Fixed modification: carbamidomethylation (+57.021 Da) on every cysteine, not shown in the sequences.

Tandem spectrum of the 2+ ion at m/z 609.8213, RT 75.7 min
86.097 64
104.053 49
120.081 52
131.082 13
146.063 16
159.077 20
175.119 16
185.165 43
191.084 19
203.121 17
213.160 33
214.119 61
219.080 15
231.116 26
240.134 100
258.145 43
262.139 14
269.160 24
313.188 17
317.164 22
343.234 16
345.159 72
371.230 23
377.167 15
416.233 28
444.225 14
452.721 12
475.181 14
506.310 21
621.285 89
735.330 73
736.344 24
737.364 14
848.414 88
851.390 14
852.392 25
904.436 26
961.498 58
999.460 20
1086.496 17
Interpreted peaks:
m/z 262.14: y2
m/z 377.17: y3
m/z 621.29: y5
m/z 735.33: y6
m/z 848.41: y7
m/z 961.50: y8
m/z 159.08: b2
m/z 258.15: b3
m/z 371.23: b4
m/z 240.13: b3-H2O
m/z 131.08: a2
m/z 343.23: a4
m/z 185.17: int VI-CO
m/z 213.16: int VI
m/z 475.18: int PFDD
m/z 86.10: immonium L/I
m/z 120.08: immonium F
Shortlist:
* ASVIINPFDDK (medium)
* ASVILNPFDDK (very low)
The sequence fits with Ile and with Leu.

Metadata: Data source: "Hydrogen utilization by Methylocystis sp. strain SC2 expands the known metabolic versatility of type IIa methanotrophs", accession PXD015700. Species of origin: Methylocystis hydrogenophila. Cell pellets lysed by sonication in 2% sodium deoxycholate with TCEP at 95 °C, alkylated with iodoacetamide, digested with LysC and trypsin, SDC removed with TFA, C18 desalted; label-free LC-MS/MS on Q Exactive. Sample details: strain: SC2; material: cells. The proteins had been digested by trypsin. The peptides were measured on Q Exactive.